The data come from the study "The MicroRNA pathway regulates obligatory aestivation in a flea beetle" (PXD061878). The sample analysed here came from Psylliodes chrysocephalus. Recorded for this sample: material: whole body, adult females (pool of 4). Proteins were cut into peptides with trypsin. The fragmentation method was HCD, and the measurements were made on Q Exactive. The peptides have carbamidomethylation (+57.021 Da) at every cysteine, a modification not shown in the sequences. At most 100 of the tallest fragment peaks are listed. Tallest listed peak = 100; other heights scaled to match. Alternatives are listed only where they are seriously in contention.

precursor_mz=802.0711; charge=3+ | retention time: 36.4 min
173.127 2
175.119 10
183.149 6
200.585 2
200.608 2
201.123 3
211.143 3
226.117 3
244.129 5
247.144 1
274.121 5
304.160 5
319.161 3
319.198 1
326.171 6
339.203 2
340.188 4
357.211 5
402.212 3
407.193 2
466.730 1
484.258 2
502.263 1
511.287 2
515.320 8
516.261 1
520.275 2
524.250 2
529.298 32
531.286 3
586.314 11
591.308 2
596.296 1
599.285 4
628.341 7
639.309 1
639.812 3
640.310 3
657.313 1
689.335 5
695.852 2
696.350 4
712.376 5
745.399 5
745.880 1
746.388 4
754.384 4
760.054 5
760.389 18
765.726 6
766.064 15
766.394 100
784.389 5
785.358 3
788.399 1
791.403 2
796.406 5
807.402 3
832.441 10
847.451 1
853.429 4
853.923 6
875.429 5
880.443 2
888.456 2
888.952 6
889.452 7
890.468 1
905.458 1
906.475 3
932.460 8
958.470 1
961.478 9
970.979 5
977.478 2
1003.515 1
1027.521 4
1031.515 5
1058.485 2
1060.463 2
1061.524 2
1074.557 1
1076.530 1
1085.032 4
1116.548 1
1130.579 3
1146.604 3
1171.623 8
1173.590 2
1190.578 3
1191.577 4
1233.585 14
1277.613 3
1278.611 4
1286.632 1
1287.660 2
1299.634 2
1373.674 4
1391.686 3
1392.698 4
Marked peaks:
y3: 319.198
y5: 515.320
y7: 745.399
y8: 832.441
y9: 961.478
y10: 1074.557
y11: 1171.623
y11++: 586.314
y12: 1286.632
y13: 1373.674
b6: 712.376
b7: 875.429
b8: 932.460
b8++: 466.730
b9: 1031.515
b9++: 516.261
b11: 1233.585
y2-NH3: 201.123
b12-NH3++: 657.313
b20-H2O++: 1085.032
precursor-NH3+++: 796.406
int GVS-H2O: 226.117
int GVS: 244.129
int DPL: 326.171
int PLE: 340.188
int YGVS: 407.193
Proposed sequence: IRAENQYGVSDPLESTEPVTAK
Assignment confidence: very high
Calculated mass: 2403.1918 Da; Precursor error: -0.1 ppm; Explained intensity: 26%; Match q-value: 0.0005; Source protein: non-specific serine/threonine protein kinase (PSYICH_LOCUS4557, A0A9P0CR31); Location: 6981-7002; Organism: Psylliodes chrysocephalus; Measured neutral mass: 2403.191 Da